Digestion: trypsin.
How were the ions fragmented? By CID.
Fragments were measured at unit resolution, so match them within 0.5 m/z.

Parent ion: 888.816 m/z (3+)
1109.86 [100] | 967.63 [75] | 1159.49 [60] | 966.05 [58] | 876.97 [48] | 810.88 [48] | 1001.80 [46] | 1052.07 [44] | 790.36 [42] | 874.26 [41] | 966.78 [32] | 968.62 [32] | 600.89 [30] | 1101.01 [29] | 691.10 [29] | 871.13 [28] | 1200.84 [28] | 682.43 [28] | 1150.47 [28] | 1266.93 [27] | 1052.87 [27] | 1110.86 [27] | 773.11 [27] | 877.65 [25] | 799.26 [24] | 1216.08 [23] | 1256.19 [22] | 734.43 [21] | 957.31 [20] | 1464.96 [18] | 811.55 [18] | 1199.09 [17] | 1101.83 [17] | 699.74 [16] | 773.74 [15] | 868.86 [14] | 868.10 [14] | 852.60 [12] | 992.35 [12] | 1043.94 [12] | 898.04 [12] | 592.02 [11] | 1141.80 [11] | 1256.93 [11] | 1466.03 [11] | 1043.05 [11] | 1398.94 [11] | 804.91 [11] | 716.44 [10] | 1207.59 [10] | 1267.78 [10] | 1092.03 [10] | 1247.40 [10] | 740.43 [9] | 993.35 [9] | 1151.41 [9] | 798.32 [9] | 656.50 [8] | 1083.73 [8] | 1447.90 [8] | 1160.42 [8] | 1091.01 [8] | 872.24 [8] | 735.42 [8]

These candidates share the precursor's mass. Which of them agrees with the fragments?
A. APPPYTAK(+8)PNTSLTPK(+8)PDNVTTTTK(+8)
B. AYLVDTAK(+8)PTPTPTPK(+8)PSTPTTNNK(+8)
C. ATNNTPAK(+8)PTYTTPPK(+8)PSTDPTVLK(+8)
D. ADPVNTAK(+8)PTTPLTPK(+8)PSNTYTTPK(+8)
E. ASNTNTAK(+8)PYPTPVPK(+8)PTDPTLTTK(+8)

AYLVDTAK(+8)PTPTPTPK(+8)PSTPTTNNK(+8), listed as B.

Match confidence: 99%
Interpreted peaks: 682.43 is y6; 716.44 is b7-H2O; 734.43 is b7; 735.42 is b7 isotope; 740.43 is y21+++; 799.26 is y15++; 810.88 is y23+++; 852.60 is b8-H2O or y8-H2O; 898.04 is y17++ or b17++; 966.05 is y18++; 967.63 is y9 or b9; 992.35 is b19++; 1001.80 is y19++; 1052.07 is y20++; 1091.01 is b21++; 1109.86 is y21++; 1141.80 is b22++; 1159.49 is y22++; 1199.09 is b23++; 1200.84 is y11; 1216.08 is y23++; 1266.93 is b12; 1267.78 is b12 isotope; 1398.94 is y13; 1447.90 is b14-NH3; 1464.96 is b14; 1466.03 is b14 isotope